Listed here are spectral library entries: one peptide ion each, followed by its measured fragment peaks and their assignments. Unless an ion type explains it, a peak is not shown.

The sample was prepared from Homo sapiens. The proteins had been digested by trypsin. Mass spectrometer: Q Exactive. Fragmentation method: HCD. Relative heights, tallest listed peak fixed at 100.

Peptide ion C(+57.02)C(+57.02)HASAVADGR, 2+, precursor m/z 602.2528
110.071: 48 H immonium;
133.043: 6 a_1;
175.119: 9 y_1;
181.108: 7 HA-CO internal;
209.103: 19 HA internal;
232.140: 100 y_2;
298.096: 6 C(+57.02)H internal;
321.068: 14 b_2;
418.204: 13 y_4;
433.216: 9 y_9-H2O++;
442.222: 53 y_9++;
458.127: 34 b_3;
501.169: 8 a_4;
517.273: 17 y_5;
522.237: 10 y_10++;
529.164: 19 b_4;
588.309: 23 y_6;
593.247: 12 prec-H2O++;
593.741: 23 prec-NH3++;
616.195: 8 b_5;
669.222: 7 b_6-H2O;
675.340: 91 y_7;
687.231: 9 b_6;
746.377: 99 y_8;
786.301: 10 b_7;
883.435: 59 y_9;
972.365: 14 b_9
Estimated confidence: very high

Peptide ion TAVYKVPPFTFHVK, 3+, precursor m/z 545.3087
110.071: 13 H immonium;
120.081: 37 F immonium;
129.102: 61 y_1-H2O;
136.076: 13 Y immonium;
145.097: 90 a_2;
147.112: 9 y_1;
173.092: 60 b_2;
235.144: 10 VY-CO internal;
237.135: 7 HV internal;
246.181: 6 y_2;
263.139: 6 VY internal;
272.160: 12 b_3;
292.165: 27 YK internal;
383.239: 11 y_3;
386.182: 9 TFH internal;
391.234: 23 VYK internal;
438.241: 9 y_7++;
486.768: 37 y_8++;
488.285: 6 YKVP internal;
490.302: 27 VYKV internal;
530.307: 9 y_4;
631.354: 19 y_5;
662.387: 12 b_6;
727.356: 12 PPFTFH internal;
729.367: 7 PFTFHV internal;
778.423: 16 y_6;
875.475: 29 y_7;
954.519: 12 y_8-H2O;
972.528: 100 y_8;
1071.598: 14 y_9
Estimated confidence: very high

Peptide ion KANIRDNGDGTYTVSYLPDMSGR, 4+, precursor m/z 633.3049
136.075: 69 Y immonium;
158.092: 4 y_1-NH3;
175.119: 4 y_1;
213.087: 4 PD internal;
265.118: 3 TY internal;
331.649: 22 y_6++;
450.212: 23 y_4;
565.239: 12 y_5;
571.780: 8 b_11++;
644.308: 4 b_12-H2O++;
653.311: 18 b_12++;
662.291: 100 y_6;
694.829: 20 y_12++;
703.835: 21 b_13++;
744.363: 6 b_14-H2O++;
753.368: 6 b_14++;
775.374: 11 y_7;
787.880: 25 b_15-H2O++;
796.884: 10 b_15++;
869.407: 4 b_16-H2O++;
869.910: 4 b_16-NH3++;
878.416: 4 b_16++;
938.439: 7 y_8;
984.483: 4 b_9;
1025.469: 10 y_9
Estimated confidence: very high